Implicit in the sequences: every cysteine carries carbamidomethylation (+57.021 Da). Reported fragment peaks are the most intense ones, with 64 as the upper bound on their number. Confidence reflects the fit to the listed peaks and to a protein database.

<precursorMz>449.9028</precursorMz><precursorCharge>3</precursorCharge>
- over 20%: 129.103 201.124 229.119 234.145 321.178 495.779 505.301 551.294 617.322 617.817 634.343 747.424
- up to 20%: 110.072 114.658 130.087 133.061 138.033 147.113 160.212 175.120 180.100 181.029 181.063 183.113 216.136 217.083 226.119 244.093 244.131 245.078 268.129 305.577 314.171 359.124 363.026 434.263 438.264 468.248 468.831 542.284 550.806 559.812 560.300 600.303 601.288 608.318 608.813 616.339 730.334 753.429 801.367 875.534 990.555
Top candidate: LDQ(deam)DKIEALSSK
Match probability: 0.80
Other candidates: LDQDKIEALSSK as its M+1 isotope, probability 0.05
A deamidated peptide is hard to tell from a heavier isotope of the unmodified one.
Taxon: Homo sapiens
Fragment assignments for the leading candidate:
y1-H2O+	129.103
y1-NH3+	130.087
y1+	147.113
a2+	201.124
y2-H2O+	216.136
int DQ(deam)-CO	217.083
b2+	229.119
y2+	234.145
int DK	244.131
int DQ(deam)	245.078
int IEA	314.171
y3+	321.178
y4+	434.263
y8++	438.264
y9++	495.779
y5+	505.301
y10-H2O++	551.294
y10++	560.300
b5+	601.288
y11-H2O++	608.813
y6-H2O+	616.339
y6-NH3+	617.322
y11++	617.817
y6+	634.343
y7+	747.424
y8+	875.534
y9+	990.555

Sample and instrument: This sample is of Homo sapiens origin. Proteolytic enzyme: trypsin. Note that fragmentation was by HCD.